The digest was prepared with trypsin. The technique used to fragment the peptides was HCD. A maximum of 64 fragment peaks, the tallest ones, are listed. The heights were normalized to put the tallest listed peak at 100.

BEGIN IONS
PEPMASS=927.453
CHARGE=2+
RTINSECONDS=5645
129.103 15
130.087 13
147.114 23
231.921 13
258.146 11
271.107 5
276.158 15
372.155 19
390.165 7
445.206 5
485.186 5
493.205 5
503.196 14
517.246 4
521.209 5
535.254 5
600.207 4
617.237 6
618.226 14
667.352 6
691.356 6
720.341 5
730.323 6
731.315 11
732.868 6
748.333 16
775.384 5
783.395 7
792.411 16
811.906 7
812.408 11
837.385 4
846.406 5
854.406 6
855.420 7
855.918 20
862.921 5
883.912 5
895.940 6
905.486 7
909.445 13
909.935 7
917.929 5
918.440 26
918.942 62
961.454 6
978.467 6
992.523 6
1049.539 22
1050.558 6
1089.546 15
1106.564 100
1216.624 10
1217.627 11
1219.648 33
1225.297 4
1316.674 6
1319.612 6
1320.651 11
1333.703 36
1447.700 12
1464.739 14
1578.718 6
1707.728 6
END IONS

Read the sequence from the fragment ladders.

The neutral mass is 1852.891 Da for the 2+ precursor at m/z 927.453.

The y ladder begins at 19.018 (water plus a proton) and is read from the C-terminus:
y1 147.114: +128.096 = K
y2 276.158: +129.044 = E
y4 535.254: +259.096 = a gap that may be C(+57.02) + V, or M + Q (this step gives no order)
y5 691.356: +156.102 = R
y6 792.411: +101.055 = T
y7 905.486: +113.075 = L/I
y8 992.523: +87.037 = S
y9 1049.539: +57.016 = G
y10 1106.564: +57.025 = G
y11 1219.648: +113.084 = L/I
y12 1333.703: +114.055 = N
y13 1464.739: +131.036 = M
Step from the final y ion to the whole peptide (MH+): 389.16 = a stretch of undetermined residues

b series read N-terminus first; origin at a proton (1.007):
b? 390.165: +389.158 = a stretch of undetermined residues
b? 521.209: +131.044 = M
b? 748.333: +227.124 = a gap that may be A + R, or L/I + N, or Q + V (this step gives no order)
b? 1447.700: +699.367 = a stretch of undetermined residues
What remains between the final b ion and the whole peptide (MH+, less water)? 388.19 = a stretch of undetermined residues

Between the cleavages of b 1447.700 and y 535.254, by the precursor mass: 128.05 = Q
Between the cleavages of b 1447.700 and y 276.158, by the precursor mass: 131.05 = M

These singly charged ions give only part of the sequence: [gap 389.158]MNLGGSLTRQMEK. Read L as L or I.

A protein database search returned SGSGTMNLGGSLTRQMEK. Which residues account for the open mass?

- SGSGT: calculated 389.155, observed 389.158
Whole peptide: calculated 1852.877 Da, measured 1852.891.

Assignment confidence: 99%
Peak assignments: {"129.103": "y1-H2O", "130.087": "y1-NH3", "147.114": "y1", "258.146": "y2-H2O", "271.107": "b4-H2O", "276.158": "y2", "372.155": "b5-H2O", "390.165": "b5", "493.205": "a6", "503.196": "b6-H2O", "517.246": "y4-H2O", "521.209": "b6", "535.254": "y4", "617.237": "b7-H2O", "618.226": "b7-NH3", "667.352": "y12^2", "691.356": "y5", "720.341": "a8", "730.323": "b8-H2O", "731.315": "b8-NH3", "732.868": "y13^2", "748.333": "b8", "775.384": "y6-NH3", "783.395": "y14^2", "792.411": "y6", "811.906": "y15^2", "812.408": "y15^2 iso1", "846.406": "y16-H2O^2", "854.406": "b17^2", "855.420": "y16^2", "905.486": "y7", "918.440": "prec-H2O^2", "918.942": "prec-NH3^2", "992.523": "y8", "1049.539": "y9", "1089.546": "y10-NH3", "1106.564": "y10", "1219.648": "y11", "1316.674": "y12-NH3", "1333.703": "y12", "1447.700": "b15", "1464.739": "y13", "1578.718": "b16"}